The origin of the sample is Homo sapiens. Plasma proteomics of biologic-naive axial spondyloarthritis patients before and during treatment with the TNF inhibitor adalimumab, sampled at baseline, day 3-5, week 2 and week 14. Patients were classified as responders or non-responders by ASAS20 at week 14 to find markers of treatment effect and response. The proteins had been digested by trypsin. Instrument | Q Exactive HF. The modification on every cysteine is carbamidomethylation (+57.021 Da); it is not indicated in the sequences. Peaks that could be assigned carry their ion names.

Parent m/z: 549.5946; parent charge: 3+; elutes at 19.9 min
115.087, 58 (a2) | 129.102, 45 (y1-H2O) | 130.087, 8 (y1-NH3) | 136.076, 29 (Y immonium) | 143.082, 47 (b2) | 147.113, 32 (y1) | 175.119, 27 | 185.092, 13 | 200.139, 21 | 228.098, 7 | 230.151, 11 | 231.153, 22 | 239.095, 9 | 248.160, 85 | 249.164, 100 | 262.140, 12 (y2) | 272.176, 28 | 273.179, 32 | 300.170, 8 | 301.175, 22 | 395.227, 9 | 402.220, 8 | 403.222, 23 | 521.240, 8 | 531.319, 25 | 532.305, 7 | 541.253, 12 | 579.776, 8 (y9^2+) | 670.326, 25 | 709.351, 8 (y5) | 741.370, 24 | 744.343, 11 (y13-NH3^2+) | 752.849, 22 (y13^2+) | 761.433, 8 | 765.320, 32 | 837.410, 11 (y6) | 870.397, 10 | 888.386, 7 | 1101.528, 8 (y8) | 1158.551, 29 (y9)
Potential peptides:
- AASGTTGTYQEW(+3.99)KDK [85%]
Mods: oxidation to kynurenine on W12
Formula: C70H107N19O27
Precursor mass error: +2.2 ppm
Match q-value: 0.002
Protein: Apolipoprotein B-100 (APOB, P04114)
Residues: 4133-4147
Protein's organism: Homo sapiens
Measured neutral mass: 1645.762 Da